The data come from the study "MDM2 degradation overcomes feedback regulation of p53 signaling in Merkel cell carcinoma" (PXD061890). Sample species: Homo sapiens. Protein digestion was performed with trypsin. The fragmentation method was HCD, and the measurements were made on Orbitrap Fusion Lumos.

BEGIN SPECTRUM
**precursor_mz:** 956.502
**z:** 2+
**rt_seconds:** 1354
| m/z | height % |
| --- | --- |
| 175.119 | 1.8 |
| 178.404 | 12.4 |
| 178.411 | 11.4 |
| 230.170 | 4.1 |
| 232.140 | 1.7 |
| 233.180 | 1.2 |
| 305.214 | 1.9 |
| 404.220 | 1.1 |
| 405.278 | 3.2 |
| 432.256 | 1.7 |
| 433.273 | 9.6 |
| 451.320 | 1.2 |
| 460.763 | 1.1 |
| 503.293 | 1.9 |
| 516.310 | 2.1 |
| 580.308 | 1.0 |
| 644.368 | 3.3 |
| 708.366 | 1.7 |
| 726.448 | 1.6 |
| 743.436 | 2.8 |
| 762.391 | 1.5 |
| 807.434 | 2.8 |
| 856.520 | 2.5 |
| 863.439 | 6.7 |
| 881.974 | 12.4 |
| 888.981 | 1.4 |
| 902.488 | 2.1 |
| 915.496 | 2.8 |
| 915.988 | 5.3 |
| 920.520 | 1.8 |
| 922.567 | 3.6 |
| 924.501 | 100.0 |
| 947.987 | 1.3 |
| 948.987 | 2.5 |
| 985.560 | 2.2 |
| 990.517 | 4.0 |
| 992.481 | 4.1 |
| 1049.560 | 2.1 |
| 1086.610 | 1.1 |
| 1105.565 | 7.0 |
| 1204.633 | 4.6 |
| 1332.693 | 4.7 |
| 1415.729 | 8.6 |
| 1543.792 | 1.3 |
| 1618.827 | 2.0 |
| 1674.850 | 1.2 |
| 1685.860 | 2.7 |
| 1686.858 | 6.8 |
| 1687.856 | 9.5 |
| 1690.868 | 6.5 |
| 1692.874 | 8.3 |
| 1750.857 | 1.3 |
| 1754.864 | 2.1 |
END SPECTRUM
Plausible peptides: {"[+304.2071]-QM[+15.9949]QVLETC[+57.0215]VATVGR": "very strong, 99%"}
Modified residues: a TMTpro tag on the N-terminus, oxidation on M2 and carbamidomethylation on C8 | Formula: C73[13C]7H139N21[15N]2O26S2 | Intensity explained: 63% | Protein match: Large ribosomal subunit protein uL2m (MRPL2, Q5T653) | Residues: 233-246 | Organism: Homo sapiens
Ion assignments:
  175.119 y1
  232.140 y2
  432.256 y4
  503.293 y5
  762.391 y7
  863.439 y8
  992.481 y9
  1105.565 y10
  1204.633 y11
  1332.693 y12
  433.273 b1
  580.308 b2
  708.366 b3
  807.434 b4
  920.520 b5
  1049.560 b6
  1415.729 y13-CH4SO
  516.310 b2-CH4SO
  644.368 b3-CH4SO
  743.436 b4-CH4SO
  856.520 b5-CH4SO
  985.560 b6-CH4SO
  1086.610 b7-CH4SO
  405.278 a1
  924.501 parent-CH4SO(2+)
  947.987 parent-NH3(2+)
  305.214 cleaved tag